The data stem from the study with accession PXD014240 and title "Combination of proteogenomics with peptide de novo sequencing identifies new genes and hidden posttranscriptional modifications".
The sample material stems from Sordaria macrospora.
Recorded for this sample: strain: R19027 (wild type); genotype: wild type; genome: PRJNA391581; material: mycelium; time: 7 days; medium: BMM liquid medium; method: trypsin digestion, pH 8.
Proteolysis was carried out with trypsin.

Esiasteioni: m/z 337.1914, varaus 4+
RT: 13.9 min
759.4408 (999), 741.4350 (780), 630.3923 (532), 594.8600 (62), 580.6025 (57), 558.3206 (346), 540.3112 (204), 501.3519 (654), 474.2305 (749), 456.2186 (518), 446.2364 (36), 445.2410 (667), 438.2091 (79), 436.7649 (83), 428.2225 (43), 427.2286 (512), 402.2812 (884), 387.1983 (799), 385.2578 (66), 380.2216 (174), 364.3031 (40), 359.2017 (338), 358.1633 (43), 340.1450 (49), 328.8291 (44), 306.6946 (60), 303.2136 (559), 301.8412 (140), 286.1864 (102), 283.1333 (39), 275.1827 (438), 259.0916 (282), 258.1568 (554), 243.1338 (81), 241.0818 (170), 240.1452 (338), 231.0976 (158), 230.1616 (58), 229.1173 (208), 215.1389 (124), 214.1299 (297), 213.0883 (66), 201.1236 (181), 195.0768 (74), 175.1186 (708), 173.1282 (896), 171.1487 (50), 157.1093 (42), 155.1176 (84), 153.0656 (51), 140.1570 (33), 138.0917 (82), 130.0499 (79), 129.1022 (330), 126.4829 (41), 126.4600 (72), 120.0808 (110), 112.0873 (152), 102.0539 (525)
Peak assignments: 175.1186: y1 +R, 303.2136: y2 +K, 402.2812: y3 +V, 501.3519: y4 +V, 630.3923: y5 +E, 759.4408: y6 +E, 380.2216: y6^2, 436.7649: y7^2 +I, 258.1568: b2 +RT, 387.1983: b3 +E, 474.2305: b4 +S, 157.1093: y1-H2O, 286.1864: y2-NH3, 385.2578: y3-NH3, 306.6946: y5-H2O^2, 240.1452: b2-H2O, 456.2186: b4-H2O, 230.1616: a2, 359.2017: a3, 446.2364: a4, 173.1282: internal-SI-CO, 201.1236: internal-SI, 213.0883: internal-TE-H2O, 215.1389: internal-IE-CO, 229.1173: internal-EV, 231.0976: internal-TE, 241.0818: internal-EE-H2O, 243.1338: internal-IE, 259.0916: internal-EE, 358.1633: internal-EEV, 102.0539: imm(E), 112.0873: imm(R-NH3)
Proposed peptide: RTESIEEVVKR [high, 99%]
Molecular formula: C56H100N18O20
Calculated monoisotopic mass: 1344.7361 Da
Precursor error: +0.3 ppm
Explained intensity: 70%
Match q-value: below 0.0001
Precursor neutral mass: 1344.736 Da